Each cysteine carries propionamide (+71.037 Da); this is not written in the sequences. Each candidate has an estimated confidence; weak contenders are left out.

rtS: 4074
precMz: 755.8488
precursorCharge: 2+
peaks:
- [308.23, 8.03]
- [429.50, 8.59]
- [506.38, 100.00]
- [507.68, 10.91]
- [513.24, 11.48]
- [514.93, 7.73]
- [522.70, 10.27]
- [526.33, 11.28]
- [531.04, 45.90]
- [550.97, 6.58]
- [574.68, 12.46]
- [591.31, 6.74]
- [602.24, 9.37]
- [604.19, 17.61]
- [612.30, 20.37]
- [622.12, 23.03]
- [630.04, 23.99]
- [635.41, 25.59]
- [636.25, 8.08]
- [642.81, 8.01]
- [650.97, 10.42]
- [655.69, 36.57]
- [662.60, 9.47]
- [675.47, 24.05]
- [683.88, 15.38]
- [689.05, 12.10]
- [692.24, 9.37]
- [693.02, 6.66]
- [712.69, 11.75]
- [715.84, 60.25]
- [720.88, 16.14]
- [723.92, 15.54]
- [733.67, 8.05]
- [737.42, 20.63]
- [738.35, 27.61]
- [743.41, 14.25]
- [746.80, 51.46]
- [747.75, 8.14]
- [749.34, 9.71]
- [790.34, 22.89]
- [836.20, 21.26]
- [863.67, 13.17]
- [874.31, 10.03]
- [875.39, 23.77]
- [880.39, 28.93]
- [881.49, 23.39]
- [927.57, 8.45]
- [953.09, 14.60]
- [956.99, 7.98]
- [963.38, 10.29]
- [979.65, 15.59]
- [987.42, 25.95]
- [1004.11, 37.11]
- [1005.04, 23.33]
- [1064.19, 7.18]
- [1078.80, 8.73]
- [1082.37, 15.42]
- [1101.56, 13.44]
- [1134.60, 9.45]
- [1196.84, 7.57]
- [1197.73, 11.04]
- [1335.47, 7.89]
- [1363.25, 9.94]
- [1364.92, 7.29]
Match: SILDEYDPSQDTK
How sure: 0.99
Competing matches: -
Chemical formula: C64H99N15O27
Calculated mass: 1509.6835 Da
Cleavages seen: 5 of 12
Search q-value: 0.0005
Protein: Uncharacterized protein (CPZ25_018520, A0A4P9CER1)
Neutral mass: 1509.683 Da
Order not fixed by the main ion series: S1-I2, L3-D4, P8-K13
Fragment annotation: 746.80 (p-H2O 2+), 655.69 (y11 2+), 675.47 (y6), 790.34 (y7), 836.20 (b7), 1082.37 (y9), 953.09 (y8), 1064.19 (y9-H2O)

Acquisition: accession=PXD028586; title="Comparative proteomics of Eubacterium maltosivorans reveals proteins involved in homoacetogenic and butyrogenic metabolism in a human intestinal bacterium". Sample source (organism): Eubacterium maltosivorans. Eubacterium maltosivorans, a human intestinal acetogen, was grown on lactate plus acetate, on H2/CO2, or on glucose to find proteins involved in lactate use and in the Wood-Ljungdahl pathway. Cell proteomes from each growth condition (three biological replicates each) were compared. Recorded for this sample: material: cells; time: late exponential phase. The proteins had been digested by trypsin. Note that the data were acquired on LTQ Orbitrap with CID fragmentation. Fragment masses are of low resolution, good to about 0.5 m/z.